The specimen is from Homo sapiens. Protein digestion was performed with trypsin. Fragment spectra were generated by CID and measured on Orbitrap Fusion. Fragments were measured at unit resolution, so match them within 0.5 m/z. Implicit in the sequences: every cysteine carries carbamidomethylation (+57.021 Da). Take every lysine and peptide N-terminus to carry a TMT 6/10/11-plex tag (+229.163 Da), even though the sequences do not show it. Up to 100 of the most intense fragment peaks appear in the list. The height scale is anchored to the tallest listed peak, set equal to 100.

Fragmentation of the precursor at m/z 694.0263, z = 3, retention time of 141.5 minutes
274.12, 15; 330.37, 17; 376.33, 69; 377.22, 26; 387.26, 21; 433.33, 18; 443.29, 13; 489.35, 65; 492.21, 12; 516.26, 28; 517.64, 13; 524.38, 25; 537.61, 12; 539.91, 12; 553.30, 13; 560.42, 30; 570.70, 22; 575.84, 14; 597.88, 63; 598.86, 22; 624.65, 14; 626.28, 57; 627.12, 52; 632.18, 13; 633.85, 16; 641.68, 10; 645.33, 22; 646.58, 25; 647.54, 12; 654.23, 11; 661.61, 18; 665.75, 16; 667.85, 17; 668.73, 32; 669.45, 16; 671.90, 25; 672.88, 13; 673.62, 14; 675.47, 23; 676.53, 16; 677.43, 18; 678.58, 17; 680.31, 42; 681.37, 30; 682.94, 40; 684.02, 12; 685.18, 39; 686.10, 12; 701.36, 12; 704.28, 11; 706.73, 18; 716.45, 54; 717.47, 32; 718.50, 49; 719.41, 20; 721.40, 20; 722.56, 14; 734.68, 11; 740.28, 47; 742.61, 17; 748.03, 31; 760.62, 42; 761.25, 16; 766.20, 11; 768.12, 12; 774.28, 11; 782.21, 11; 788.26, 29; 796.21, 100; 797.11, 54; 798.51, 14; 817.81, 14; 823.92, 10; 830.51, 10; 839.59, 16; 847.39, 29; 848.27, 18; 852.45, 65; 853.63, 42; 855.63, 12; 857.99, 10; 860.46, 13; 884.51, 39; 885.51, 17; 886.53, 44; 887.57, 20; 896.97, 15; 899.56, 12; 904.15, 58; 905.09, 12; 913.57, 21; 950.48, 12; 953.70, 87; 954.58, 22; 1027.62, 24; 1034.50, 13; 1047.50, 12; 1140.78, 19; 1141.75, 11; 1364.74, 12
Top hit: YSLQYYM[Oxidation]GLAEELVR
Certainty: high, 90%
Chemical formula: C92[13C]4H147N20[15N]O28S | Theoretical neutral mass: 2079.0550 Da | Matched intensity: 31% | Cleavages seen: 11 of 14 | Protein: Pyruvate carboxylase, mitochondrial (PC, P11498) | Protein positions: 718-732
Explained peaks: 953.70 (b14 2+) | 597.88 (b7 2+) | 904.15 (b13 2+) | 626.28 (b8 2+) | 716.45 (y6) | 718.50 (b10 2+) | 886.53 (y8) | 680.31 (y11 2+) | 682.94 (b9 2+) | 884.51 (b5) | 717.47 (y6 isotope) | 847.39 (b12 2+) | 516.26 (y4) | 645.33 (y5) | 387.26 (y3) | 887.57 (y8 isotope) | 721.40 (b4) | 885.51 (b5 isotope) | 274.12 (y2) | 517.64 (y9 2+) | 1364.74 (b9) | 1047.50 (b6)